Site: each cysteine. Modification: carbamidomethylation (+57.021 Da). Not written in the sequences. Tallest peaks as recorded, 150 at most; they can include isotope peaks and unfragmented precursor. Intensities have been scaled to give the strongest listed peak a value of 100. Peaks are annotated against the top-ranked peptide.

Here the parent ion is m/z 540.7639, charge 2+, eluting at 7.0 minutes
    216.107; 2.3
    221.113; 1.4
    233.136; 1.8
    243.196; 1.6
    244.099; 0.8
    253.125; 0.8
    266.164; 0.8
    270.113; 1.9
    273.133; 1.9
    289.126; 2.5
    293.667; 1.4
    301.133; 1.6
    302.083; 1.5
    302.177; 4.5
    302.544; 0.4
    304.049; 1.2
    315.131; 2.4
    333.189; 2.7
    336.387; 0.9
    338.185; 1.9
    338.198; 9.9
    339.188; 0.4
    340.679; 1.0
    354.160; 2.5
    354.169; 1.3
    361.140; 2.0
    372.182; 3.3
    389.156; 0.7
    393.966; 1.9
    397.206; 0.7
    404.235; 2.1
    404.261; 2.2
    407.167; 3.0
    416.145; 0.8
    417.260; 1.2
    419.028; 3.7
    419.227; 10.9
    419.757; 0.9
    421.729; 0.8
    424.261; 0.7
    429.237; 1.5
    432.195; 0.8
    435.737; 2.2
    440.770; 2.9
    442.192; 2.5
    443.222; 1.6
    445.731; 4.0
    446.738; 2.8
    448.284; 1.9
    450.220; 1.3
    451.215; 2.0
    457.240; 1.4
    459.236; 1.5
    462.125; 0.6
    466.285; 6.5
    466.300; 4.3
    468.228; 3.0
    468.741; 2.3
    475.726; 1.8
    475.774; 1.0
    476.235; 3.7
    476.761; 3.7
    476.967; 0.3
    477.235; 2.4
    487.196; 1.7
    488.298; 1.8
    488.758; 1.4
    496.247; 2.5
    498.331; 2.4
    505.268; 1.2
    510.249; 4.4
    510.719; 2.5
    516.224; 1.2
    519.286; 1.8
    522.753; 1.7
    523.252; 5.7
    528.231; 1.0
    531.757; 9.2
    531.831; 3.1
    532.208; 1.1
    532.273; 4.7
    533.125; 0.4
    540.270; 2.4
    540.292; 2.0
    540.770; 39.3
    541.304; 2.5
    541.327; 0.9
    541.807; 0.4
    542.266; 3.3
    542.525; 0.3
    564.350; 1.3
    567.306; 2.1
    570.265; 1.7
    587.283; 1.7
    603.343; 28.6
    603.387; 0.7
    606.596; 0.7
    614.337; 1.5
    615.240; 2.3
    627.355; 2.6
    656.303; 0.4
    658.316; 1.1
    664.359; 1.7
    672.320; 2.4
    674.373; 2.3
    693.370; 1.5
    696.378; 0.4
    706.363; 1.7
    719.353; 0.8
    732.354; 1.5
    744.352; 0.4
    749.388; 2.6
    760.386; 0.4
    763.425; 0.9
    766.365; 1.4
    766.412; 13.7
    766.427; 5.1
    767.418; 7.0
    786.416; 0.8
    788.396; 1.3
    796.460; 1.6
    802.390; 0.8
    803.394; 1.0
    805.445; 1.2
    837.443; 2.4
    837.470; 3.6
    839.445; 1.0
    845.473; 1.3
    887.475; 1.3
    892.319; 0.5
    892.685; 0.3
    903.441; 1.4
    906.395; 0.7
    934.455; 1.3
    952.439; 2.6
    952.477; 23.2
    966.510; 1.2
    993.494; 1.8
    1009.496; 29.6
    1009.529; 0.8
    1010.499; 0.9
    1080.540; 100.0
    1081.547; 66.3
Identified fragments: 338.185 [y2]; 466.285 [y3]; 603.343 [y4]; 302.177 [y4(2+)]; 766.412 [y5]; 837.443 [y6]; 419.227 [y6(2+)]; 952.477 [y7]; 1009.496 [y8]; 244.099 [b3]; 315.131 [b4]; 372.182 [b7(2+)]; 293.667 [y4-NH3(2+)]; 749.388 [y5-NH3]; 468.228 [y7-NH3(2+)]; 531.757 [parent-H2O(2+)]; 540.770 [parent(2+)]; 1080.540 [parent]; 487.196 [N(+0.98)AYH internal]; 339.188 [y2 13C]; 767.418 [y5 13C]; 1010.499 [y8 13C]; 1081.547 [parent 13C]
Ranked matches:
#1 AGN(+0.98)AYHKYR (99%)
Elemental formula: C48H69N15O14; Monoisotopic mass: 1079.5148 Da; Error: -1.5 ppm; Cleavages seen: 7 of 8; Measured neutral mass: 1079.513 Da; Stretches of unproven order: Y8-R9

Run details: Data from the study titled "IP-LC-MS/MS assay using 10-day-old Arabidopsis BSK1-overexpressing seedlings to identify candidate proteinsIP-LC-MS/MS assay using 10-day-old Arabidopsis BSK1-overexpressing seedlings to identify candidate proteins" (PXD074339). The biological source of the sample is Arabidopsis thaliana. Sample details: material: seedlings; time: 10 days; extract: anti-GFP immunoprecipitation. Protease for the digest: trypsin. Tandem mass spectra were obtained on timsTOF Pro by means of CID fragmentation.